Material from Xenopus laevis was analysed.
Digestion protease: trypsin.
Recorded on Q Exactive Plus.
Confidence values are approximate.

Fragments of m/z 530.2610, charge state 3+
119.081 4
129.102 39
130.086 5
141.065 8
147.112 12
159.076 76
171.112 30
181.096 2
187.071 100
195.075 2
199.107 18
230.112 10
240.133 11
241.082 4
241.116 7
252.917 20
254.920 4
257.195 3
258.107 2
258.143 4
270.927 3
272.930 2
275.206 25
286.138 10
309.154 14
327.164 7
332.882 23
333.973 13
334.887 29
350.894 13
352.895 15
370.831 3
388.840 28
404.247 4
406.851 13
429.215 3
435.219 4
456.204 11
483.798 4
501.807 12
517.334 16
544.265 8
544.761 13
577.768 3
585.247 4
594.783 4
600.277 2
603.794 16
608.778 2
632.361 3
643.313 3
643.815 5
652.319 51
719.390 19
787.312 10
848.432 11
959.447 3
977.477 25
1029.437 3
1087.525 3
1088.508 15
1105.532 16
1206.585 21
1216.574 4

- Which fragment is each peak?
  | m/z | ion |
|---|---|
| 147.112 | y1 |
| 275.206 | y2 |
| 404.247 | y3 |
| 517.334 | y4 |
| 632.361 | y5 |
| 719.390 | y6 |
| 848.432 | y7 |
| 977.477 | y8 |
| 1105.532 | y9 |
| 1206.585 | y10 |
| 603.794 | y10^2+ |
| 652.319 | y11^2+ |
| 187.071 | b2 |
| 286.138 | b3 |
| 129.102 | y1-18 |
| 130.086 | y1-17 |
| 257.195 | y2-18 |
| 1087.525 | y9-18 |
| 1088.508 | y9-17 |
| 544.265 | y9-18^2+ |
| 544.761 | y9-17^2+ |
| 594.783 | y10-18^2+ |
| 643.313 | y11-18^2+ |
| 159.076 | a2 |
| 258.143 | a3 |
| 171.112 | int. AV |
| 181.096 | int. PT-18 |
| 199.107 | int. PT |
| 230.112 | int. TQ |
| 258.107 | int. QE |
| 309.154 | int. PTQ-18 |
| 327.164 | int. PTQ |
| 456.204 | int. PTQE |
| 585.247 | int. PTQEE |

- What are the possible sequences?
  DAVPTQEESDLEKK [99%]

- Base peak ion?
  That peak, m/z 187.071, is b2: the first 2 residues (DA), charge 1+.

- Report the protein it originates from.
  Cytoplasmic dynein 1 intermediate chain 2 (dync1i2.L, A0A1L8EW87), residues 42 to 55 (shared; other genes: 3).

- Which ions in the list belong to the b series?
  b2 and b3.